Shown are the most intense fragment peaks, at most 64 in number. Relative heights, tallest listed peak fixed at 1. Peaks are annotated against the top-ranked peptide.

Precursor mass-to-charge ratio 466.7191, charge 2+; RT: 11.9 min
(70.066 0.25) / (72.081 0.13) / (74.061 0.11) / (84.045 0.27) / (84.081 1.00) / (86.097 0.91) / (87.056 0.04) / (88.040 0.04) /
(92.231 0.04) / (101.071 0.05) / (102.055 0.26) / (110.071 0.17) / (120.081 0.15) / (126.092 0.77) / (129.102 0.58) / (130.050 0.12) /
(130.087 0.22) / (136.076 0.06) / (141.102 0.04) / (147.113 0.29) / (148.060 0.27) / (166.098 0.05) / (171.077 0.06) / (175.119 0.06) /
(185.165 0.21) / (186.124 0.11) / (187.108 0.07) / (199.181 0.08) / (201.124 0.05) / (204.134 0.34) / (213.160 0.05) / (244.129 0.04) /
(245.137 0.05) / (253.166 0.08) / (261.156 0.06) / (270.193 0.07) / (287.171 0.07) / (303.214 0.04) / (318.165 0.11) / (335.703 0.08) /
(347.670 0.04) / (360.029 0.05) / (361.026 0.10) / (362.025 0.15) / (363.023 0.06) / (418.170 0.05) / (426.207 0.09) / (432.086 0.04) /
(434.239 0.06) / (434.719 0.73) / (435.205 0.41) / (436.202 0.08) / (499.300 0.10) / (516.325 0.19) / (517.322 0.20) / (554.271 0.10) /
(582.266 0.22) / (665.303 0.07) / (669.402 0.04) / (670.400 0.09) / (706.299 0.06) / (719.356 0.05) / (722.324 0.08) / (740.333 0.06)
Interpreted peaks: y1 147.11, y2 204.13, b3 435.21, b4 582.27, y1-H2O 129.10, y1-NH3 130.09, y2-H2O 186.12, y2-NH3 187.11, y3-CH4SO 287.17, y4-CH4SO 434.24, b3-NH3 418.17, b5-CH4SO 665.30, b6-CH4SO 722.32, a4 554.27, precursor-CH4SO++ 434.72, imm. K-NH3 84.08, imm. D 88.04, imm. F 120.08, imm. Y 136.08
Top candidate: RYDFM(ox)GK, 0.99
PTMs: oxidation on M5 | Calculated monoisotopic mass: 931.4222 Da | Intensity explained: 44% | Protein's organism: Drosophila melanogaster

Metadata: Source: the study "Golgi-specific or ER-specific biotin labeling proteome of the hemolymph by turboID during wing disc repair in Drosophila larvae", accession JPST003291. Sampled organism(s): Drosophila melanogaster. For digestion, trypsin was used. For these measurements the instrument was Q Exactive and fragmentation was done by HCD.